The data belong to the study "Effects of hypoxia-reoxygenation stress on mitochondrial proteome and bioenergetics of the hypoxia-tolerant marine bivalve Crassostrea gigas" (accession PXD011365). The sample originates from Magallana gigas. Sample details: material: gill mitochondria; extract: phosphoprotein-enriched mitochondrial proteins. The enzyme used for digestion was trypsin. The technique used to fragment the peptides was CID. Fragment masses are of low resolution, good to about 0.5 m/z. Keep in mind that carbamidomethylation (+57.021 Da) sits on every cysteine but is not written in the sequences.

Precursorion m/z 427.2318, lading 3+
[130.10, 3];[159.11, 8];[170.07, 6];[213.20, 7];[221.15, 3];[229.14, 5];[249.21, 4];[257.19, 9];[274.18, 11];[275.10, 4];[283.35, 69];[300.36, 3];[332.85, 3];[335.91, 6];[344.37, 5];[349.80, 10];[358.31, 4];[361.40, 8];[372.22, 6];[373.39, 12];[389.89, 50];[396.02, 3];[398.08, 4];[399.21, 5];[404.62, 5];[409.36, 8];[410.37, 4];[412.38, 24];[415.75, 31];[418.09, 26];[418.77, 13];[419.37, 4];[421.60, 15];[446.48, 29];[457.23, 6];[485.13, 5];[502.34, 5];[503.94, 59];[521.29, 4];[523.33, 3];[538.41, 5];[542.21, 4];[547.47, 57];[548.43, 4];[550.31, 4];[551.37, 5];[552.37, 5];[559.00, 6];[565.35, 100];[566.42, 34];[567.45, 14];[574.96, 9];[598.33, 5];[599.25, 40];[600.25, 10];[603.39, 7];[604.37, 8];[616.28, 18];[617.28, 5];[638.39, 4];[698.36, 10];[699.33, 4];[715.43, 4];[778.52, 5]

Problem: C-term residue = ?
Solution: Lysine (K).

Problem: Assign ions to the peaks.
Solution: y5 at 565.35 | y5^2 at 283.35 | y6^2 at 332.85 | y8 at 778.52 | y8^2 at 389.89 | y9^2 at 446.48 | y10^2 at 503.94 | y11^2 at 547.47 | b2 at 274.18 | b4 at 502.34 | b6 at 616.28 | b7 at 715.43 | parent-H2O^3 at 421.60 | y5 M+1 at 566.42 | b6 M+1 at 617.28

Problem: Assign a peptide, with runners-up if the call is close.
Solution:
* WSDLGGVPHLAK [confident]

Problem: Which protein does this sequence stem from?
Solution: FAD-binding PCMH-type domain-containing protein (A0A8W8LPV0), residues 572 to 583; number of other genes with the same peptide: 4.

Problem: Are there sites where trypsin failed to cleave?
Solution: No.

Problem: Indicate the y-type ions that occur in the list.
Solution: y5, y6, y8, y9, y10 and y11.

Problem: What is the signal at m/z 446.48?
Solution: Peak at m/z 446.48, assigned y9^2: the last 9 residues (LGGVPHLAK), charge 2+.